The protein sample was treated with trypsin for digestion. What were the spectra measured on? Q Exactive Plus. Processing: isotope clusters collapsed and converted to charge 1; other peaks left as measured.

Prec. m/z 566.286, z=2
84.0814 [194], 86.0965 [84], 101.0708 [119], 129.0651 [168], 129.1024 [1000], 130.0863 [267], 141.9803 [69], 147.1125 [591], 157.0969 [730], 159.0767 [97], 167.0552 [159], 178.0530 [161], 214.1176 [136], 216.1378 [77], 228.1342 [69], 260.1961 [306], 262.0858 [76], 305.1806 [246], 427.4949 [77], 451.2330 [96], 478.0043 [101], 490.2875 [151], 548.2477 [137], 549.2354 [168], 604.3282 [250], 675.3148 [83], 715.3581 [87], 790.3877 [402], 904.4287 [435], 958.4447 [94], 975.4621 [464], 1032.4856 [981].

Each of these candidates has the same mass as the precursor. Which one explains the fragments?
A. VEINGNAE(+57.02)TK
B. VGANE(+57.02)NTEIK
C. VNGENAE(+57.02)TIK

Candidate B: VGANE(+57.02)NTEIK. Compare the matched b and y ions: 2 for A, 10 for B and 4 for C.

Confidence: highly likely
Fragment matches:
  84.08 K-NH3 immonium
  86.10 L/I immonium
  101.07 internal-GA-CO
  129.07 internal-GA
  129.10 a2
  130.09 y1-NH3
  147.11 y1
  157.10 b2
  228.13 b3
  260.20 y2
  490.29 y4
  604.33 y5
  790.39 y6
  904.43 y7
  958.44 y8-NH3
  975.46 y8
  1032.49 y9